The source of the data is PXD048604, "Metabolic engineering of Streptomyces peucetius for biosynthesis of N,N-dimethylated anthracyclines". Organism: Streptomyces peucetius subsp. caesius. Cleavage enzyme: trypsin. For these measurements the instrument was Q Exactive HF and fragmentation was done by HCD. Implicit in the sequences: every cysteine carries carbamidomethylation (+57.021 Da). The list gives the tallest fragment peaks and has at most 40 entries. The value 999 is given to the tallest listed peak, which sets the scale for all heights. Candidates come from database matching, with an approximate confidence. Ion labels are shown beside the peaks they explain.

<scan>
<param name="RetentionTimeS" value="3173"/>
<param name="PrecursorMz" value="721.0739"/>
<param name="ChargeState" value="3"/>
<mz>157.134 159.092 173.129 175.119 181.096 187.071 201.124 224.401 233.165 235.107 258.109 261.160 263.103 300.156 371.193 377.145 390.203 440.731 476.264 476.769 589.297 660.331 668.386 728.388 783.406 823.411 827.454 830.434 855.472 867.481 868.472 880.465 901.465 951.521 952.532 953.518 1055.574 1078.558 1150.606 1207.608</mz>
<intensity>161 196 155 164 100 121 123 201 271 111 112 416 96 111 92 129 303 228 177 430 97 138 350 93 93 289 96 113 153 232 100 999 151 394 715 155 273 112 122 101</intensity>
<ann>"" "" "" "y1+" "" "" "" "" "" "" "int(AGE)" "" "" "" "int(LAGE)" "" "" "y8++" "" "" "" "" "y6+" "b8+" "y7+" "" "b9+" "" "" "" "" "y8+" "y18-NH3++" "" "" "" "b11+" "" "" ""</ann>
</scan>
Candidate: TKLAGEGAVLDLLPDTGHVVR (90%)
PTMs: none; Intensity explained: 31%; Neutral mass: 2160.200 Da; Order not fixed by the main ion series: T1-A8, L10-D11, T16-V20